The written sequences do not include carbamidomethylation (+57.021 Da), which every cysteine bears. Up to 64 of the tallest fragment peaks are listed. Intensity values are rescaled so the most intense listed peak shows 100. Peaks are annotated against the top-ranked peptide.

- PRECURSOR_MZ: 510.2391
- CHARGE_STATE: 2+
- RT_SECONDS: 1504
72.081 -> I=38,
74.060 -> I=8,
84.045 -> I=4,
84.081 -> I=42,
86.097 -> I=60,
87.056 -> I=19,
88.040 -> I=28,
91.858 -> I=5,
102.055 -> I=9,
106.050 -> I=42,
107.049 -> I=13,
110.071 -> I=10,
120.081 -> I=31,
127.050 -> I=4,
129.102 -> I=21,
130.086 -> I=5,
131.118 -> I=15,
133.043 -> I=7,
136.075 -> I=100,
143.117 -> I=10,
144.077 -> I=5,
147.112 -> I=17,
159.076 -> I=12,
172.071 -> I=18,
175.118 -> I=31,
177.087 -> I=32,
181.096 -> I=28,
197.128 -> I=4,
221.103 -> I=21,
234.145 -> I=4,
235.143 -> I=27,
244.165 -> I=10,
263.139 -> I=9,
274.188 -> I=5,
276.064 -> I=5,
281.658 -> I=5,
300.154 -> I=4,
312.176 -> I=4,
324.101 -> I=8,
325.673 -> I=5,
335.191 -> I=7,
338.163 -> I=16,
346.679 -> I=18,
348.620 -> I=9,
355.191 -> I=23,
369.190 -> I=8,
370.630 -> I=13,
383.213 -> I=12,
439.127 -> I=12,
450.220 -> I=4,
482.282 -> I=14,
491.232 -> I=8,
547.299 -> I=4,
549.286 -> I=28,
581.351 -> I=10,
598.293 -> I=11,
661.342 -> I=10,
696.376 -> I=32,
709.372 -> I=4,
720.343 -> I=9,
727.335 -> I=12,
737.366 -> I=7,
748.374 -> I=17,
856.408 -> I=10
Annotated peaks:
72.081 → Imm-V
88.040 → Imm-D
110.071 → Imm-H
133.043 → Imm-C(cam)
136.075 → Imm-Y
175.118 → y1
312.176 → y2
324.101 → b2
383.213 → y3
439.127 → b3
482.282 → y4
581.351 → y5
696.376 → y6
856.408 → y7
Putative peptide: YCDVVAHR
How sure: 99%
Mods: only the fixed ones
Elemental formula: C43H66N14O13S
Theoretical neutral mass: 1018.4654 Da
Error: -1.8 ppm
Explained intensity: 31%
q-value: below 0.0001
Source protein: Exosome complex exonuclease DIS3 (DIS3, Q08162)
Location: 849-856
Protein's organism: Saccharomyces cerevisiae
Neutral mass: 1018.464 Da
Residues whose order the peaks leave open: none

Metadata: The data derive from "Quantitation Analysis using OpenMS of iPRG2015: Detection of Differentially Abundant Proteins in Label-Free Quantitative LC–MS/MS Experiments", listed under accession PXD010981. The biological material was derived from Saccharomyces cerevisiae. The proteins underwent trypsin digestion. Precursors were fragmented using HCD; instrument: Q Exactive.